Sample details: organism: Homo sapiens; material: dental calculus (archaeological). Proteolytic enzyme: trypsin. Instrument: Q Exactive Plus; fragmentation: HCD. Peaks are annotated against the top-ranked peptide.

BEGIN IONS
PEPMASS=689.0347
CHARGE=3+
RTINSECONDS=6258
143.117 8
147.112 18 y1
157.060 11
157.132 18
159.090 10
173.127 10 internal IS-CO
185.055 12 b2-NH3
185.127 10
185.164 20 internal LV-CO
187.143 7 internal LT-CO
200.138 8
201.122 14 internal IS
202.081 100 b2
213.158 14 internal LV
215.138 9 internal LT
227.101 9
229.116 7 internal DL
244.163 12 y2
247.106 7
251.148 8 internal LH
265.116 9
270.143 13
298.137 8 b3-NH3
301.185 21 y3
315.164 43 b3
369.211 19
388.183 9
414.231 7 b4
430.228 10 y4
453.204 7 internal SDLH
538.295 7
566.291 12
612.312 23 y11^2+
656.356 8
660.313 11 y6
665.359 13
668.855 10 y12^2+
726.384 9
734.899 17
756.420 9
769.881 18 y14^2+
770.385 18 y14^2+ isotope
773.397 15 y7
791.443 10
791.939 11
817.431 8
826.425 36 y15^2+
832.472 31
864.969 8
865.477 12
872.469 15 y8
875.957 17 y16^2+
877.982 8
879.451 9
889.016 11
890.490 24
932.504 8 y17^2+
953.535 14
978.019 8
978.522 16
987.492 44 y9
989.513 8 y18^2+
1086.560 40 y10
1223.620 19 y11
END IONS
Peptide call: SNLVISDLHVDVLTEEGPK
Certainty: confident, 99%
Elemental formula: C90H149N23O32; Theoretical neutral mass: 2064.0739 Da; Matched intensity: 62%; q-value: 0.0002; Observed mass: 2064.082 Da